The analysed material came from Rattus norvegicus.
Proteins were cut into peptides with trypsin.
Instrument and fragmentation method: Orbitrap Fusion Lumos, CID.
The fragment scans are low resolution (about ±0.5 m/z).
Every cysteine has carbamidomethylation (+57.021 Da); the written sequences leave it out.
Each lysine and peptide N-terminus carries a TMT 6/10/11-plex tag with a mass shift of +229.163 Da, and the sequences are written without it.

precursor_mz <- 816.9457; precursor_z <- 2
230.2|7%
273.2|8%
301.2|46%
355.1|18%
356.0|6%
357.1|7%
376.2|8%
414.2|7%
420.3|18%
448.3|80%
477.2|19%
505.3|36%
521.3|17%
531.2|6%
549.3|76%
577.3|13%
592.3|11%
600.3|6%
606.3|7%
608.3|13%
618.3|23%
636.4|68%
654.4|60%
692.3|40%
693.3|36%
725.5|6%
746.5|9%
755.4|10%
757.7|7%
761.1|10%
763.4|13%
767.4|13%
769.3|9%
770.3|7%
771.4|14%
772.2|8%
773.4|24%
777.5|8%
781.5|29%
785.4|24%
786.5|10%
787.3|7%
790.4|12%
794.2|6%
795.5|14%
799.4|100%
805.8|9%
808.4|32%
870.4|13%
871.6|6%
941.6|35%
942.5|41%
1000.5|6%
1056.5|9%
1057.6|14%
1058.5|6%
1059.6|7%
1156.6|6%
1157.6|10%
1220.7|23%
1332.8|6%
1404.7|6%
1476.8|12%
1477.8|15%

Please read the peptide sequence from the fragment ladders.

The uncharged mass of the precursor at m/z 816.9457 (2+) is 1631.877 Da.

y ladder (C-terminus first), start = water + proton (19.018):
y1 376.2: +357.2 = K(+229.16)
y2 477.2: +101.0 = T
y3 606.3: +129.1 = E
y4 769.3: +163.0 = Y
y5 870.4: +101.1 = T
y6 941.6: +71.2 = A
y7 1056.5: +114.9 = D
y9 1332.8: +276.3 = a gap that could be E + F, or E + M(+15.99), or L/I + Y
From the last y ion to the intact peptide (MH+): 300.1 = A with the terminal +229.16

b ladder as read from the N-terminus, with a proton (1.007) as the base:
b1 301.2: +300.2 = A with the terminal +229.16
b2 414.2: +113.0 = L/I
b3 577.3: +163.1 = Y
b4 692.3: +115.0 = D
b5 763.4: +71.1 = A
b? 1156.6: +393.2 = an unread stretch
Difference between MH+ less water and the last b ion: 458.3 = a gap that could be K(+229.16) + T

Answer: the peptide is ALYDATYETK, with calculated mass 1631.881 Da. The steps do not tell L from I, so the letters chosen there are not shown by the ladders.

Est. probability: 99%
Ion assignments: {"549.3": "a3", "301.2": "b1", "692.3": "b4", "941.6": "y6", "808.4": "prec-18(2+)", "477.2": "y2", "763.4": "b5", "870.4": "y5", "577.3": "b3", "769.3": "y4", "1056.5": "y7", "273.2": "a1", "376.2": "y1", "606.3": "y3", "414.2": "b2", "871.6": "y5 13C", "1332.8": "y9", "1156.6": "b8"}